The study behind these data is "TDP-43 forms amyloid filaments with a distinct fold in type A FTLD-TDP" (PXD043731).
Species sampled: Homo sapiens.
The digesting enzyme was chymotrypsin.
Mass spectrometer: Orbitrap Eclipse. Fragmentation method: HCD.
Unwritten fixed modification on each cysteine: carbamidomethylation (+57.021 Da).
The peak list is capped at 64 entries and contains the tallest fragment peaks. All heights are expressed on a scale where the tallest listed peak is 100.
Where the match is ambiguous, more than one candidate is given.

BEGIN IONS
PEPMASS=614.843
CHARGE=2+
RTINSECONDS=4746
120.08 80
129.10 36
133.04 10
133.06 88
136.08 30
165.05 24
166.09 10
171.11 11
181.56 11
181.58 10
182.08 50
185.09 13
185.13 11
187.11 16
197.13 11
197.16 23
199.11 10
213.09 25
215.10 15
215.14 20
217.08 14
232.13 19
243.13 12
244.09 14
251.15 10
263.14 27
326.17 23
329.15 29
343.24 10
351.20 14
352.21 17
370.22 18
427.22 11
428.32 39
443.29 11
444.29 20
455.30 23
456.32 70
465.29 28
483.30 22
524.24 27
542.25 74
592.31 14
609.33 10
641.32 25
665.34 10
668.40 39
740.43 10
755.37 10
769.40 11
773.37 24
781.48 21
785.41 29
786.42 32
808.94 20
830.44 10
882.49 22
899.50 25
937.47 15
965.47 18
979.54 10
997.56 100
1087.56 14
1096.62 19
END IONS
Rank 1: KITIPDLTDVN
Estimated confidence: 99%
Also possible: none
Modifications: none; From protein: Gamma-aminobutyric acid receptor subunit beta-2 (GABRB2, P47870); Organism: Homo sapiens; Precursor neutral mass: 1227.671 Da; Stretches of unproven order: K1-T3, P5-D6, T8-D9
Matched peaks: y1 = 133.06 | y2-NH3 = 215.10 | y2 = 232.13 | int(IPD) = 326.17 | y3-H2O = 329.15 | b3 = 343.24 | int(TIPD) = 427.22 | a4 = 428.32 | b4 = 456.32 | int(PDLTD) = 542.25 | int(PDLTDV) = 641.32 | b6 = 668.40 | y7-H2O = 755.37 | y7 = 773.37 | b7 = 781.48 | b9-H2O = 979.54 | b9 = 997.56 | b10 = 1096.62